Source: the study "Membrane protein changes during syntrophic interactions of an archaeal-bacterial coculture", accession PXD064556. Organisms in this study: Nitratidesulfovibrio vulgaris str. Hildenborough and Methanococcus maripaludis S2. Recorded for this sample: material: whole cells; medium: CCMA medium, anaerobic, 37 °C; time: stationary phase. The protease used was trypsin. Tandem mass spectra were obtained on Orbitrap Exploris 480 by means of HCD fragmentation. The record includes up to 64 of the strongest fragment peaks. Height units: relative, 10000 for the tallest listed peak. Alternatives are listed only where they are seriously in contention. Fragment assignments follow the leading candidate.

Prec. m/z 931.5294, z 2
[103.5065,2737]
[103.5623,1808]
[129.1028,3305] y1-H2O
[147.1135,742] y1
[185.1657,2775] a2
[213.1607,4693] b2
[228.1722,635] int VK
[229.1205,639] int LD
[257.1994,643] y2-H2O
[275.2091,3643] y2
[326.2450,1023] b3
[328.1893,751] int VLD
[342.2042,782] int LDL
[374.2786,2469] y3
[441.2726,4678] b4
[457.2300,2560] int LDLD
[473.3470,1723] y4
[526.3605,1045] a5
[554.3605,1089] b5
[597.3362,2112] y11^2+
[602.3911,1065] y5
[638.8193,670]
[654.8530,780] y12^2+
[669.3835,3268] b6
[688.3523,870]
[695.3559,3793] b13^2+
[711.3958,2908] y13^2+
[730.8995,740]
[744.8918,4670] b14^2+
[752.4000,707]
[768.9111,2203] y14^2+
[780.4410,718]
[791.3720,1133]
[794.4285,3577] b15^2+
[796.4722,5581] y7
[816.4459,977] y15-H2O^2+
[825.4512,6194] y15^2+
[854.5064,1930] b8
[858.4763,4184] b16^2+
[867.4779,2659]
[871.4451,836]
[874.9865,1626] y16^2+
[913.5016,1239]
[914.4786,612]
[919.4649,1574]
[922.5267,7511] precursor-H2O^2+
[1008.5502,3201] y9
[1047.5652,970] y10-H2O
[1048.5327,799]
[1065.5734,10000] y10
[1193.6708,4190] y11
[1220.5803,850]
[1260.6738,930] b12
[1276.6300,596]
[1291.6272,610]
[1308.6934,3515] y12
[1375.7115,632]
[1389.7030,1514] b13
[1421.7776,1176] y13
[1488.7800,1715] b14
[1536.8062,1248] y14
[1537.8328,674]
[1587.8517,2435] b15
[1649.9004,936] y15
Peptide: IVLDLDKGPDGHEVVKK, probability 99%
Error: +7.2 ppm; Bonds covered: 14 of 16; Observed mass: 1861.044 Da